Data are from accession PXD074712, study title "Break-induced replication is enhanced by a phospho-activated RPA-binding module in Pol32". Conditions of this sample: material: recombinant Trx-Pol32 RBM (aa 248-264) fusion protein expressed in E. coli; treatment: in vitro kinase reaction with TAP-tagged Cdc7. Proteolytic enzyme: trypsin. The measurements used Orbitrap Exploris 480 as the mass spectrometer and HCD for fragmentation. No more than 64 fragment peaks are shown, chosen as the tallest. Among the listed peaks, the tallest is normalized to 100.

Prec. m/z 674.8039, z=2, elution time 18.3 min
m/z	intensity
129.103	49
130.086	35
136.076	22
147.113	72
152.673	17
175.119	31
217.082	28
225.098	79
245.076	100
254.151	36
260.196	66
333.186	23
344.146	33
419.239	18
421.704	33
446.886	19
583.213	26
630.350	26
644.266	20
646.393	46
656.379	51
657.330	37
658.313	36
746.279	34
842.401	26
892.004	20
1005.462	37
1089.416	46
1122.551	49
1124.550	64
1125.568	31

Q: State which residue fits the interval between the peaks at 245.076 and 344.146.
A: Peak-to-peak difference 99.070; matches valine (V), residue mass 99.068.

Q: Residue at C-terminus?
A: Residue: lysine (K).

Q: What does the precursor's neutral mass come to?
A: 1347.593 Da = 2 × (m/z − 1.00728).

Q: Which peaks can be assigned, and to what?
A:
b2: 245.076
y1: 147.113
y2: 260.196
y1-H2O: 129.103
b9: 1089.416
y8: 1005.462
y1-NH3: 130.086
y7++: 421.704
b3: 344.146
a2: 217.082
y7: 842.401
imm Y: 136.076
b5: 644.266

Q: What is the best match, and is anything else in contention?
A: DEVYHENSDLK 99%

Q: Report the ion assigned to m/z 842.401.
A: That's y7 at m/z 842.401, in other words the last 7 residues (HENSDLK), charge 1+.